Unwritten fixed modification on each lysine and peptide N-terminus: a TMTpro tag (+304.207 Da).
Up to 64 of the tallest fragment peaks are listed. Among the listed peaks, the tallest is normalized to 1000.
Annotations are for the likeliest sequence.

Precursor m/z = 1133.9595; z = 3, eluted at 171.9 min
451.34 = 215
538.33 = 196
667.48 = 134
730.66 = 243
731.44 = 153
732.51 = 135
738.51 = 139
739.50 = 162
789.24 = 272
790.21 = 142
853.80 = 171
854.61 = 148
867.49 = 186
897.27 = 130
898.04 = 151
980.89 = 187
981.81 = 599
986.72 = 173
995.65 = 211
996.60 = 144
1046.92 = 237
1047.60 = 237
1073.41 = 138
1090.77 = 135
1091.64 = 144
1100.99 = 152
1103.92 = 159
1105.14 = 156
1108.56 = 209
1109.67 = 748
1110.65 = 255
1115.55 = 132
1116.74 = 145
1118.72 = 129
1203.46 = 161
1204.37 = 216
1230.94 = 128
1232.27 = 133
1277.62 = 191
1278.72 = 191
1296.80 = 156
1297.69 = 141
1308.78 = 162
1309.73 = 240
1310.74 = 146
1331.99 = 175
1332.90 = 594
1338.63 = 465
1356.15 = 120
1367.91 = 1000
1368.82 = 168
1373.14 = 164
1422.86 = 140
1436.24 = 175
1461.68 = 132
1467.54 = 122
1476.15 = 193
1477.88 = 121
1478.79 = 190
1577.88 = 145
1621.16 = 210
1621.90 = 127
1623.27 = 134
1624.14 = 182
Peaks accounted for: 451.34 (y1), 538.33 (y2), 667.48 (y3), 738.51 (y4), 867.49 (y5), 995.65 (y6), 1108.56 (y7), 1308.78 (y9), 1118.72 (y18(2+)), 1277.62 (b9), 1477.88 (b11), 853.80 (b13(2+)), 897.27 (b14(2+)), 1203.46 (b20(2+)), 1331.99 (b22(2+)), 1109.67 (y18-H2O(2+)), 1422.86 (b24-H2O(2+)), 996.60 (y6 iso1), 1278.72 (b9 iso1)
Proposed peptide: QTVVSDTELSIVESSVISLLQEAESK
Match probability: 90%
Could also be: none found
Monoisotopic mass: 3398.8529 Da
Cleavages seen: 13 of 25
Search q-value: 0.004
Protein: WD repeat-containing protein 11 (WDR11, Q9BZH6)
Residues: 641-666
Species: Homo sapiens
Precursor neutral mass: 3398.857 Da
Residues the ladder does not order: Q1-E8, S10-I11, V12-E13, S15-I17, S18-L19

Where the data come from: The sample derives from Homo sapiens. Recorded for this sample: strain: HEK293T; material: cultured cells; extract: AHA-labelled newly synthesized proteins, streptavidin enrichment. Proteins were subjected to digestion with trypsin. For these measurements the instrument was Orbitrap Fusion Lumos and fragmentation was done by CID. Fragments were measured at unit resolution, so match them within 0.5 m/z.